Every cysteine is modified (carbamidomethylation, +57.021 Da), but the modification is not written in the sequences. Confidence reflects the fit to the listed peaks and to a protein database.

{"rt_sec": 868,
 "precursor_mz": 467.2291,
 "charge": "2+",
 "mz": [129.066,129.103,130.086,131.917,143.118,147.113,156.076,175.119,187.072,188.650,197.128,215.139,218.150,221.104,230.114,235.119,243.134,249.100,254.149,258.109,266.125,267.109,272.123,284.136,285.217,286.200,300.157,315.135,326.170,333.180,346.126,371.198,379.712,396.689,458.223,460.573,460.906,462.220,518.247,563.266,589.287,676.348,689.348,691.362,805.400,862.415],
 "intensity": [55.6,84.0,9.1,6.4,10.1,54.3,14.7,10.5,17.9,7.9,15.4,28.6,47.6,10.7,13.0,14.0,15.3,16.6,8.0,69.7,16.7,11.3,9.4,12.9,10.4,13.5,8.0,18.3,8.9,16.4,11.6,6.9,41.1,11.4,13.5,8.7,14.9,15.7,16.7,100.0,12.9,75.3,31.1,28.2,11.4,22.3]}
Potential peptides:
1) AGELTEDAK: very high
Molecular formula: C38H64N10O17 | Mass error: -1.5 ppm | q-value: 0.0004 | Neutral mass: 932.444 Da | Order taken from the database: none
Fragment assignments: 129.066 is b2; 129.103 is y1-H2O; 130.086 is y1-NH3; 147.113 is y1; 187.072 is internal GE; 197.128 is internal LT-H2O; 215.139 is internal LT; 218.150 is y2; 230.114 is a3; 243.134 is internal EL; 258.109 is b3; 300.157 is internal GEL; 333.180 is y3; 346.126 is internal TED; 371.198 is b4; 458.223 is precursor-H2O^2; 462.220 is y4; 563.266 is y5; 676.348 is y6; 805.400 is y7; 862.415 is y8

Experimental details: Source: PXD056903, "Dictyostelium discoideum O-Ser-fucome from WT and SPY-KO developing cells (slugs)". Sample from Dictyostelium discoideum. Conditions of this sample: strain: AX3; genotype: wild type; treatment: immunoprecipitation with anti-O-Ser-fucose antibody; extract: anti-FOS immunoprecipitate. Enzyme: trypsin. Acquisition: HCD on Q Exactive Plus.